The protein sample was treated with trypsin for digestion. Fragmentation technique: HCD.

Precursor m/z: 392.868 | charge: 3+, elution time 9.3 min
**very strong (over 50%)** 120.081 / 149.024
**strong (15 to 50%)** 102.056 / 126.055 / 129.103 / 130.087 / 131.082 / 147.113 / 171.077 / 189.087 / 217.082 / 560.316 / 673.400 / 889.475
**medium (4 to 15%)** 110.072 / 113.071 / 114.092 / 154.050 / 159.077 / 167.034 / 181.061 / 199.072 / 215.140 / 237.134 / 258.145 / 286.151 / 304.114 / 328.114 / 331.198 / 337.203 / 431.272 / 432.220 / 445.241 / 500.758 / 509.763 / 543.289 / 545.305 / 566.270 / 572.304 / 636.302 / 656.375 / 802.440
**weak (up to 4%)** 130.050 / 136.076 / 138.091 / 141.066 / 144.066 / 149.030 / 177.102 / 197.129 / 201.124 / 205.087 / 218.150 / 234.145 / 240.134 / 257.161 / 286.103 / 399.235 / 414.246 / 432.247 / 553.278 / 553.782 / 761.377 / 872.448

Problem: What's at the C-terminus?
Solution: K (lysine).

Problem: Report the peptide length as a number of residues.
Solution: Length: 10 residues.

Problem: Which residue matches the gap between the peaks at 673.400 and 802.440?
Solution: The interval measures 129.040 and matches glutamate (E), residue mass 129.043.

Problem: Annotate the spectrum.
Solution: {"102.056": "immonium E", "129.103": "y1-H2O", "130.087": "y1-NH3", "131.082": "a2", "138.091": "y2++", "141.066": "b2-H2O", "147.113": "y1", "159.077": "b2", "257.161": "y2-H2O", "258.145": "y2-NH3", "286.103": "internal SES-H2O", "304.114": "internal SES", "337.203": "y5++", "399.235": "internal LER", "414.246": "y3-NH3", "431.272": "y3", "445.241": "y7++", "500.758": "y8-H2O++", "509.763": "y8++", "543.289": "y4-NH3", "553.278": "y9++", "553.782": "y9++ iso1", "560.316": "y4", "656.375": "y5-NH3", "673.400": "y5", "802.440": "y6", "872.448": "y7-NH3", "889.475": "y7"}

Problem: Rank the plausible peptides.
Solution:
- ASESELERQK (prob. 0.99)

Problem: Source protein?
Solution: Plectin (Plec, Q9QXS1), residues 2046 to 2055.

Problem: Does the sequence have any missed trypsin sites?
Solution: Missed sites: 1, after R8.

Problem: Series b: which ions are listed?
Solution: b2.